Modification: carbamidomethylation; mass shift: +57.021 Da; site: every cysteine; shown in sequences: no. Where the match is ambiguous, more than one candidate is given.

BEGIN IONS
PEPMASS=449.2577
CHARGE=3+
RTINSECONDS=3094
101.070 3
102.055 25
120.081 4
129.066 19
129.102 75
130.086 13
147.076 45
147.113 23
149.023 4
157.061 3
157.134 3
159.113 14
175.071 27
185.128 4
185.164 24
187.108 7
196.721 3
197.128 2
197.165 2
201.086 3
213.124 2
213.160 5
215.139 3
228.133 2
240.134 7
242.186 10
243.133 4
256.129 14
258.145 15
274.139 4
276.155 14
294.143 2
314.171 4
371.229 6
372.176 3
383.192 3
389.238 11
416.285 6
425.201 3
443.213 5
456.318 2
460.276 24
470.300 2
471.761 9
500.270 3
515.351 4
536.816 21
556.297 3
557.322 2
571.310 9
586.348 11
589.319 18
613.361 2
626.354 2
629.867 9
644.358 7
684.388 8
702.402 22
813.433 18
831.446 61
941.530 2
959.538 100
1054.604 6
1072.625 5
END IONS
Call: SSVIKELEALEK (prob. 99%)
PTMs: none
Mass error: +0.9 ppm
Share of listed intensity explained: 91%
Cleavages seen: 11 of 11
Source protein: Eukaryotic translation initiation factor 2A (SMACR_06419, A0A8S8ZIL4)
Protein positions: 660-671
Taxon: Sordaria macrospora
Order taken from the database: none
Interpreted peaks: immonium E (102.06), y1-H2O (129.10), y1-NH3 (130.09), a2 (147.08), y1 (147.11), b2-H2O (157.06), int AL-CO (157.13), int SV-CO (159.11), b2 (175.07), int AL (185.13), int VI-CO (185.16), int SV (187.11), int EA (201.09), int VI (213.16), int EL-CO (215.14), int IK (242.19), int EL (243.13), b3-H2O (256.13), y2-H2O (258.15), b3 (274.14), y2 (276.16), b6-NH3^2 (314.17), y3-H2O (371.23), int ELE (372.18), y3 (389.24), int ELEA (443.21), y4 (460.28), int VIKE (470.30), y8-NH3^2 (471.76), int KELE (500.27), y9^2 (536.82), y5-H2O (571.31), y10^2 (586.35), y5 (589.32), b6-H2O (626.35), y11^2 (629.87), b6 (644.36), y6-H2O (684.39), y6 (702.40), y7-H2O (813.43), y7 (831.45), y8-H2O (941.53), y8 (959.54), y9-H2O (1054.60), y9 (1072.63)

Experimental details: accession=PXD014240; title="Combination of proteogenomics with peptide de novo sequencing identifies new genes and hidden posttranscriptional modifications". The sample comes from Sordaria macrospora. The sample: strain: R19027 (wild type); genotype: wild type; genome: PRJNA391581; material: mycelium; time: 7 days; medium: BMM liquid medium; method: trypsin digestion, pH 8. Cleavage enzyme: trypsin.